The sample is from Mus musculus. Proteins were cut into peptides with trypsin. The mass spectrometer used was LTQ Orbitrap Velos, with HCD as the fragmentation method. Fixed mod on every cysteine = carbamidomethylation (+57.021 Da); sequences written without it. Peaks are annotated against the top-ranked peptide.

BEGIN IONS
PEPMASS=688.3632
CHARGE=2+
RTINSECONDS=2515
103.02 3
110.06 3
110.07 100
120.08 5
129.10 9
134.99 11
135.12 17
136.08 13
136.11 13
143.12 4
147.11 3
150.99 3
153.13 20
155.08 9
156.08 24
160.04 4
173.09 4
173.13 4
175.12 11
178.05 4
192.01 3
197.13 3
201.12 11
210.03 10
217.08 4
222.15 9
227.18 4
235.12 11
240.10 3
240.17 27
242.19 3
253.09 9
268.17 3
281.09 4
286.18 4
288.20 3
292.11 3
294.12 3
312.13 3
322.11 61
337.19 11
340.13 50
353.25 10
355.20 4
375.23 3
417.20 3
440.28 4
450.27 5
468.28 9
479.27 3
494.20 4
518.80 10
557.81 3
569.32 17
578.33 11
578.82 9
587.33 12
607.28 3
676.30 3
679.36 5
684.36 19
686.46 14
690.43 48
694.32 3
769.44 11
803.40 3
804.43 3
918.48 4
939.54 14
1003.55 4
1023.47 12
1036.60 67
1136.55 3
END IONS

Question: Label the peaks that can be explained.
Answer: 153.13 [y(1)]; 240.17 [y(2)]; 353.25 [y(3)]; 468.28 [y(4)]; 569.32 [y(5)]; 769.44 [y(7)]; 939.54 [y(9)]; 1036.60 [y(10)]; 518.80 [y(10)(2+)]; 587.33 [y(11)(2+)]; 340.13 [b(3)]; 494.20 [b(5)]; 607.28 [b(6)]; 694.32 [b(7)]; 1023.47 [b(10)]; 1136.55 [b(11)]; 135.12 [y(1)-H2O]; 136.11 [y(1)-NH3]; 222.15 [y(2)-H2O]; 450.27 [y(4)-H2O]; 578.33 [y(11)-H2O(2+)]; 578.82 [y(11)-NH3(2+)]; 322.11 [b(3)-H2O]; 676.30 [b(7)-H2O]; 312.13 [a(3)]; 679.36 [parent-H2O(2+)]; 155.08 [int(PG)]; 173.13 [int(IS-CO)]; 201.12 [int(IS)]; 217.08 [int(TD)]; 235.12 [int(HP)]; 253.09 [int(DH)]; 268.17 [int(PGI)]; 417.20 [int(SITD)]; 110.07 [Imm-H]

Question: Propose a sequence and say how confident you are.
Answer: SDHPGISITDLSK[Label:13C(6)] (very strong, 99%)

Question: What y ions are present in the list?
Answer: y1, y2, y3, y4, y5, y7, y9, y10 and y11.

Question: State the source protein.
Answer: FACT complex subunit SSRP1 (Ssrp1, Q08943), residues 567 to 579.

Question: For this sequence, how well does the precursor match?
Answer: Calculated m/z: 688.3616; error: +2.3 ppm.